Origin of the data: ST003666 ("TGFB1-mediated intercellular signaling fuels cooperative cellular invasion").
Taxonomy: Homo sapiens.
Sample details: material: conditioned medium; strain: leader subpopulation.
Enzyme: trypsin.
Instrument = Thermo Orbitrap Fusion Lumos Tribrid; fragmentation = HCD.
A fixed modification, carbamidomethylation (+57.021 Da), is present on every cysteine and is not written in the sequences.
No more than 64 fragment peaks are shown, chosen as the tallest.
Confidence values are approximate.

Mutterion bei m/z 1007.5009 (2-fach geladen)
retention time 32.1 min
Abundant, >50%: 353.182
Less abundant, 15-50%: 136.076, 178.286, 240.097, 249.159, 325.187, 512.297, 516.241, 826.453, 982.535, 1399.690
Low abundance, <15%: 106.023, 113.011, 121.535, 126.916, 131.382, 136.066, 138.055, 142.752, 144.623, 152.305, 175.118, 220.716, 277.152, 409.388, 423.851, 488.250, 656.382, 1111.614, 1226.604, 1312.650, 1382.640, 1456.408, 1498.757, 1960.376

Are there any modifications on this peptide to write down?
Yes, the peptide bears cyclisation to pyroglutamate on the N-terminus.

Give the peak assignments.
{"136.076": "imm Y", "175.118": "y1", "240.097": "b2", "249.159": "int LY-CO", "277.152": "int LY", "325.187": "a3", "353.182": "b3", "488.250": "a4", "512.297": "y4", "516.241": "b4", "826.453": "y7", "982.535": "y9", "1312.650": "y12", "1382.640": "y13-NH3", "1399.690": "y13", "1498.757": "y14"}

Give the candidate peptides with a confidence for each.
[-17.0265]-QQLYVSSNEGVSQVSLHR, probability 99%

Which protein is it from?
Semaphorin-3C (SEMA3C, Q99985), residues 496 to 513.

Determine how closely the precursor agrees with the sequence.
Computed m/z 1007.5031, giving -2.1 ppm error.

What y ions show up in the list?
y1, y4, y7, y9, y12, y13 and y14.